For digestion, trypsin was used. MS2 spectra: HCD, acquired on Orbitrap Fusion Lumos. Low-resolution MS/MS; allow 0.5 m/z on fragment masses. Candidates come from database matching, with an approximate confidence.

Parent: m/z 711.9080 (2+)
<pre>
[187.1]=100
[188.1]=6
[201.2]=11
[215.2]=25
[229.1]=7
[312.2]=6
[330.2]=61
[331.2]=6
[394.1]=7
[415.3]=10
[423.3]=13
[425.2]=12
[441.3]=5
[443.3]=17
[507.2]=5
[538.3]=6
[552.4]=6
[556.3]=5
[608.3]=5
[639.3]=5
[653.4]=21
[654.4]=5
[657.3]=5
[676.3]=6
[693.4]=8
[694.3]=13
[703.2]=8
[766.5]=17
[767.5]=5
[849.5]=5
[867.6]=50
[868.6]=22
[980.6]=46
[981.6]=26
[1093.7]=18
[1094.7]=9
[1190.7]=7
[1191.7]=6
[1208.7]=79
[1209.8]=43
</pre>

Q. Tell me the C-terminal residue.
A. K, lysine.

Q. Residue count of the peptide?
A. Peptide length = 12 residues.

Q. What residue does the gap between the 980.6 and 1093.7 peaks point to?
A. Measured gap 113.1 versus residue mass 113.1: a match to leucine or isoleucine (L/I).

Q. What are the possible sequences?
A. TIDILTLTEYLK
Estimated probability: 0.99

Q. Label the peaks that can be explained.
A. 187.1 a2, 215.2 b2, 312.2 b3-H2O, 330.2 b3, 415.3 a4, 423.3 y3, 425.2 b4-H2O, 443.3 b4, 538.3 b5-H2O, 552.4 y4, 556.3 b5, 639.3 b6-H2O, 653.4 y5, 654.4 y5 M+1, 657.3 b6, 703.2 p-H2O²⁺, 766.5 y6, 767.5 y6 M+1, 849.5 y7-H2O, 867.6 y7, 868.6 y7 M+1, 980.6 y8, 981.6 y8 M+1, 1093.7 y9, 1094.7 y9 M+1, 1190.7 y10-H2O, 1208.7 y10, 1209.8 y10 M+1